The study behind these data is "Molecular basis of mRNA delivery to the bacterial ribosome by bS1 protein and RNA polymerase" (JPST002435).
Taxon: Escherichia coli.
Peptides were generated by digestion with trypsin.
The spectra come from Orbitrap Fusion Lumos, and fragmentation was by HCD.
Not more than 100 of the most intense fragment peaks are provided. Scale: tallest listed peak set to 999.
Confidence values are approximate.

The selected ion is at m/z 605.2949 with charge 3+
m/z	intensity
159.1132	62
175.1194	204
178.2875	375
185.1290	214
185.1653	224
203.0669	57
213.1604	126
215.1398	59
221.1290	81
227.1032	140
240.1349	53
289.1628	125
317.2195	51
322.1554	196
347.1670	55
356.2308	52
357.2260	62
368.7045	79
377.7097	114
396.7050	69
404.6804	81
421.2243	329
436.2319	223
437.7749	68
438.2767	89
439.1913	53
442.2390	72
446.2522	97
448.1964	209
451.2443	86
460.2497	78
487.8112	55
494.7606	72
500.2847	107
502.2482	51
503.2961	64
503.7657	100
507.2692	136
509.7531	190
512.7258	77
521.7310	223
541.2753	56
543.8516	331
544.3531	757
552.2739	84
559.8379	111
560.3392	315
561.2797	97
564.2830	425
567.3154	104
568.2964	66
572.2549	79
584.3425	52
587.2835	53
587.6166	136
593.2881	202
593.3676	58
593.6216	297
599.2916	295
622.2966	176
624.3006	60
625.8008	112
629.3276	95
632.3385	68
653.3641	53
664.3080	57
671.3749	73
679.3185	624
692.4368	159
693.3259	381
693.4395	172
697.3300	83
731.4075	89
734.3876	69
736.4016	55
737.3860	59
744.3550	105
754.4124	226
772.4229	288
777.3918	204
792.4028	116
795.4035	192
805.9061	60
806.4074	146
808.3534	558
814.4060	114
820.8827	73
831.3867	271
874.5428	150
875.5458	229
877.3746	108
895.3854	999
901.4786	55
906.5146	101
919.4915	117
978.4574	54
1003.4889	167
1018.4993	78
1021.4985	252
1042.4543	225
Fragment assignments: y1 (175.1194); internal SD (203.0669); b2-NH3 (240.1349); y2 (322.1554); y5(2+) (347.1670); b3 (356.2308); y3-CH4SO (357.2260); b7-H2O(2+) (377.7097); y6(2+) (404.6804); y3 (421.2243); y7-H2O(2+) (439.1913); y7(2+) (448.1964); b8-H2O(2+) (451.2443); b8(2+) (460.2497); b9-H2O(2+) (494.7606); y4-CH4SO (500.2847); b9(2+) (503.7657); y8-H2O(2+) (512.7258); y8(2+) (521.7310); b10-H2O(2+) (552.2739); b10(2+) (561.2797); y4 (564.2830); b5-NH3 (567.3154); y9(2+) (572.2549); b5 (584.3425); precursor-H2O(3+) (599.2916); b11(2+) (625.8008); y5-CH4SO (629.3276); b6-H2O (653.3641); b6 (671.3749); y5 (693.3259); b12(2+) (697.3300); y6-CH4SO (744.3550); b7-H2O (754.4124); b7 (772.4229); y6 (808.3534); y7-CH4SO (831.3867); y7-H2O (877.3746); y7 (895.3854); b8-H2O (901.4786); b8 (919.4915); y8-CH4SO (978.4574); y8 (1042.4543)
Peptide candidates: {"QKVDLSTFSDEE[Methyl]VM[Oxidation]R": 0.90}
Formula: C76H124N20O29S
Precursor mass error: +3.6 ppm
Share of listed intensity explained: 46%
Source protein: DNA-directed RNA polymerase subunit beta (rpoB, P0A8V4)
Protein positions: 1157-1171
Species: Escherichia coli
Neutral mass: 1812.863 Da
Order not fixed by the main ion series: Q1-V3, D4-L5